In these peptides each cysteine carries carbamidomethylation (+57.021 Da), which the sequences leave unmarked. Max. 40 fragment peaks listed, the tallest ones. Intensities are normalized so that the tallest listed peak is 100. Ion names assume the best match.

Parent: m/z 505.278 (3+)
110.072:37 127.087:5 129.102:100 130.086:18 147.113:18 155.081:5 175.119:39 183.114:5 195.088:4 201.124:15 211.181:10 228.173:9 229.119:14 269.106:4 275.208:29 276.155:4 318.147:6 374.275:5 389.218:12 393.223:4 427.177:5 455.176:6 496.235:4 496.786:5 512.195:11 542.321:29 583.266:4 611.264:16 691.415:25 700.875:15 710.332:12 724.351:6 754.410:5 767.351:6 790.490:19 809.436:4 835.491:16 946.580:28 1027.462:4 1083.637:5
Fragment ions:
147.11 y1
275.21 y2
374.28 y3
691.42 y6
790.49 y7
946.58 y9
1083.64 y10
542.32 y10++
700.88 y13++
229.12 b2
724.35 b7
129.10 y1-H2O
130.09 y1-NH3
201.12 a2
127.09 internal GP-CO
155.08 internal GP
195.09 internal HG
228.17 internal VK
269.11 internal MH
318.15 internal GPY
393.22 internal HGVV
110.07 imm(H)
Best hit: IDAMHGVVGPYVKK (99%)
Modifications: none
Chemical formula: C69H112N18O18S
From protein: Phosphoglucomutase-1 (PGM1, P36871)
Taxon: Homo sapiens
Residues whose order the peaks leave open: A3-M4, G6-V7, G9-Y11

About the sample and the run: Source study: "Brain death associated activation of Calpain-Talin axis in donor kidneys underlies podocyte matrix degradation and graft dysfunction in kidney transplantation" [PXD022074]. The sample was prepared from Homo sapiens. Recorded for this sample: run type: fraction series; material: kidney cortex biopsy, pooled; fraction: gel slice 12. Proteins were cut into peptides with trypsin. MS used: Q Exactive HF.